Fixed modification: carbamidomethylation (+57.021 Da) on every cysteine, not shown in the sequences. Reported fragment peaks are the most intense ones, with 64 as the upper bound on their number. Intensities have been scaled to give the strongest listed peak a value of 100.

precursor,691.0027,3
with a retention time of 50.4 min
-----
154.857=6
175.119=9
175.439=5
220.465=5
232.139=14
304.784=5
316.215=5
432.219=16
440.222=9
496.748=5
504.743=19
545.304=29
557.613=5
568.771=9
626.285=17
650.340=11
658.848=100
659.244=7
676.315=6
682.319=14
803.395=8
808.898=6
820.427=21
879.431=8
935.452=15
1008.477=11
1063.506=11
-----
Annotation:
175.119,y(1)
232.139,y(2)
432.219,y(4)
545.304,y(5)
820.427,y(7)
935.452,y(8)
1063.506,y(9)
879.431,b(7)
440.222,b(7)^2
1008.477,b(8)
504.743,b(8)^2
568.771,b(9)^2
626.285,b(10)^2
803.395,y(7)-NH3
Interpretation: HRNLTQEEQDQFLAEGR (confident, 99%)
PTMs: none
Elemental formula: C86H135N29O31
Calculated mass: 2069.9879 Da
Mass error: -0.8 ppm
Explained intensity: 52%
Protein's organism: Bacillus atrophaeus
Precursor neutral mass: 2069.986 Da

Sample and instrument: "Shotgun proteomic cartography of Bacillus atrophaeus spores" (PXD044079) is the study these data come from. Source species: Bacillus atrophaeus ATCC 9372. The sample: strain: ATCC 9372; material: spores; extract: SDS-PAGE single band, trypsin digest. Proteins were cut into peptides with trypsin. Data were collected on Q Exactive HF.